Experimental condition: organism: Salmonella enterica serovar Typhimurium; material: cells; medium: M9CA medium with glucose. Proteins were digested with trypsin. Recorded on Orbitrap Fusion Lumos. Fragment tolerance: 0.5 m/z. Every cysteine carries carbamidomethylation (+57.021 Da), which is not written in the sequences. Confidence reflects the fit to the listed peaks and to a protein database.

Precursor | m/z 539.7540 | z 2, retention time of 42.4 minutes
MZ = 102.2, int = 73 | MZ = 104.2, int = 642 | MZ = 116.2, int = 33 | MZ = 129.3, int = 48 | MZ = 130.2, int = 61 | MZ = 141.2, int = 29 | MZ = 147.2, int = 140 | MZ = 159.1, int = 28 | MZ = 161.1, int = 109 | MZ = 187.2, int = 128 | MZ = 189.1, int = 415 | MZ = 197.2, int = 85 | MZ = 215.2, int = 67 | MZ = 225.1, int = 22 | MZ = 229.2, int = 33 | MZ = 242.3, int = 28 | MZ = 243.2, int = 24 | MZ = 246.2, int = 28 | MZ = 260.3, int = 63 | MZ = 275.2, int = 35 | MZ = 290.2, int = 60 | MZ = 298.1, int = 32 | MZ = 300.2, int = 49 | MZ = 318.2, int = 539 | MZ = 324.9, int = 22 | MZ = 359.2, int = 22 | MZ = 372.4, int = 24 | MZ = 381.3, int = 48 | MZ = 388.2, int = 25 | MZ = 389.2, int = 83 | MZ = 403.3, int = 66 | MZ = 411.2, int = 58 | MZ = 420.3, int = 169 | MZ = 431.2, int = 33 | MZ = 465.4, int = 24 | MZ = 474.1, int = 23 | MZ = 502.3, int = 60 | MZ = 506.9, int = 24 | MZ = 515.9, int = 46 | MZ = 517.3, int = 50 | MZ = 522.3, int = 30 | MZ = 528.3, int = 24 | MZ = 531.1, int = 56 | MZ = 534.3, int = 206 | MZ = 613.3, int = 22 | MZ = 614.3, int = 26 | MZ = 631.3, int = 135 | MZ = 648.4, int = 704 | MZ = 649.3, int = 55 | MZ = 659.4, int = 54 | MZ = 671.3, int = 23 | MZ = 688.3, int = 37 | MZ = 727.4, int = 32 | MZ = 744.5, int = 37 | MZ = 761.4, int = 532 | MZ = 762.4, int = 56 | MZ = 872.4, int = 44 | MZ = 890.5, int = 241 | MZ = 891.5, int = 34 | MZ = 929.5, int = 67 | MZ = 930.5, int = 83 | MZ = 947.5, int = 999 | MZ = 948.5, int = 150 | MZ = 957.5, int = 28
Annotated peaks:
- 147.2: y1
- 260.3: y2
- 420.3: y3
- 534.3: y4
- 648.4: y5
- 761.4: y6
- 890.5: y7
- 947.5: y8
- 189.1: b2
- 318.2: b3
- 431.2: b4
- 659.4: b6
- 129.3: y1-H2O
- 130.2: y1-NH3
- 242.3: y2-H2O
- 744.5: y6-NH3
- 872.4: y7-H2O
- 929.5: y8-H2O
- 930.5: y8-NH3
- 300.2: b3-H2O
- 528.3: b5-NH3
- 161.1: a2
- 290.2: a3
- 631.3: y5-NH3 or a6
- 649.3: y5 13C
- 762.4: y6 13C
- 891.5: y7 13C
- 948.5: y8 13C
Assignment: MGEINNCLK
Estimated confidence: 99%
Modifications: only the fixed ones
Calculated monoisotopic mass: 1077.4947 Da
Matched intensity: 71%
Observed mass: 1077.493 Da
Residues the ladder does not order: none